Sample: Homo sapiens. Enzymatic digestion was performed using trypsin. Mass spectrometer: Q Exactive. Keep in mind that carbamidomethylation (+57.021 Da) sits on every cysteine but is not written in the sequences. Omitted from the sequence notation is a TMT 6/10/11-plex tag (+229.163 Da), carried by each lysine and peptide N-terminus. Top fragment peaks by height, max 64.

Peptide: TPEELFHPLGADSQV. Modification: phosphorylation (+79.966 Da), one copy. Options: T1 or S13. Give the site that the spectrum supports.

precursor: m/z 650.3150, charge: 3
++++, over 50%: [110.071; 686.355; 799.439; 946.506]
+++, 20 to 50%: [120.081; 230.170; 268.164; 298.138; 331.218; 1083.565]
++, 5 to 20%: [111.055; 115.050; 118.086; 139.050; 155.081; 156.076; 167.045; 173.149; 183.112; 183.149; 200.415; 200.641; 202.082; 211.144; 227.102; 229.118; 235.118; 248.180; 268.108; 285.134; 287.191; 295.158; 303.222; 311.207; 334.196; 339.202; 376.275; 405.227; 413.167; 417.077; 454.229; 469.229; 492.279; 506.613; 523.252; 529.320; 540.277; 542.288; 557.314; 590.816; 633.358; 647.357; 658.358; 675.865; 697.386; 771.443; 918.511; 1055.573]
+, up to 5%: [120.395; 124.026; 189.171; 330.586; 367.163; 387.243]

Supporting ion data: b4 at 686.355, b5 at 799.439 and b6 at 946.506. Fit: S13, not T1. Site assignment: S13 (TPEELFHPLGADS(+79.97)QV).

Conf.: 99%
Identified fragments: H immonium 110.07 | y1 118.09 | F immonium 120.08 | int PL-CO 183.15 | int PL 211.14 | int PE 227.10 | y2-NH3 229.12 | whole tag 230.17 | int HP 235.12 | int PLG 268.16 | int FH 285.13 | a1 303.22 | b1 331.22 | int PLGA 339.20 | int HPLG 405.23 | int PLGAD 454.23 | int PEEL 469.23 | a3 529.32 | b7²⁺ 542.29 | b3 557.31 | b8²⁺ 590.82 | b9²⁺ 647.36 | a4 658.36 | b10²⁺ 675.87 | b4 686.36 | a5 771.44 | b5 799.44 | a6 918.51 | b6 946.51 | a7 1055.57 | b7 1083.57